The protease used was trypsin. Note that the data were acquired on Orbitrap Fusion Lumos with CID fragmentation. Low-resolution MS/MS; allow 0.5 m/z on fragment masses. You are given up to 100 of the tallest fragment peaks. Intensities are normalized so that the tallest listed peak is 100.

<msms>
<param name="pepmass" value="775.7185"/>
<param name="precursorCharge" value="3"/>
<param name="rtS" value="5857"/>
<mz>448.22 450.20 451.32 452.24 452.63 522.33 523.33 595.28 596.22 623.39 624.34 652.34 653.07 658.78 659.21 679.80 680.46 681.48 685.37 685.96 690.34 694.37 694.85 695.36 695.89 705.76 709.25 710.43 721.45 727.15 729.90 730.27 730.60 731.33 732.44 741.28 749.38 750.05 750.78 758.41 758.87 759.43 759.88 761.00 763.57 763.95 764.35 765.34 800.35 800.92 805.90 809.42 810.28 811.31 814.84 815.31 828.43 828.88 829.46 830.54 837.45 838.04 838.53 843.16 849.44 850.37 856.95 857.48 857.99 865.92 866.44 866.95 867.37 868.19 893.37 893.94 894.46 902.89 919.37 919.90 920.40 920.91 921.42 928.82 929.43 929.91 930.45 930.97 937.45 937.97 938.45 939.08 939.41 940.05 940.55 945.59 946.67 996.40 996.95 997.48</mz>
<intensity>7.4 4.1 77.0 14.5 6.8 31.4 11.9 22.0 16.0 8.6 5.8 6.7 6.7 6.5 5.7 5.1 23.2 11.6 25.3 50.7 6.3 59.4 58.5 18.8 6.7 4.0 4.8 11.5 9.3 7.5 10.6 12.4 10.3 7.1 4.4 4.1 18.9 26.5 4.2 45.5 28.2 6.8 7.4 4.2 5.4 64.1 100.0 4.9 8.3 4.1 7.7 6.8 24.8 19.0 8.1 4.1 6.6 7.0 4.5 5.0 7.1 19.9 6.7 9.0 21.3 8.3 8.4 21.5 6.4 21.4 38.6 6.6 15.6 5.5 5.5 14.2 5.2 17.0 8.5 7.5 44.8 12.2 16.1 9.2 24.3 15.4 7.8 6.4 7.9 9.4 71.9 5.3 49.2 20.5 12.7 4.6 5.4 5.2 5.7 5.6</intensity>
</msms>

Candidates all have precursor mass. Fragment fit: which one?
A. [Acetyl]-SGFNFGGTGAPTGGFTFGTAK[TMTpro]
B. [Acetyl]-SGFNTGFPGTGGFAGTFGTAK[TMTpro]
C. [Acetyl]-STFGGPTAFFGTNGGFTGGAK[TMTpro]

Choose A, [Acetyl]-SGFNFGGTGAPTGGFTFGTAK[TMTpro]. For the b and y ions, the match counts are 20 for A, 10 for B and 6 for C.

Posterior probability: 0.99
Assignments: 448.22 -> b4 | 451.32 -> y1 | 452.24 -> y1 iso1 | 522.33 -> y2 | 523.33 -> y2 iso1 | 595.28 -> b5 | 623.39 -> y3 | 652.34 -> b6 | 680.46 -> y4 | 681.48 -> y4 iso1 | 694.37 -> y11^2+ | 709.25 -> b7 | 729.90 -> y12^2+ | 758.41 -> y13^2+ | 810.28 -> b8 | 837.45 -> y15^2+ | 866.44 -> y16^2+ | 937.97 -> b20^2+ | 938.45 -> b10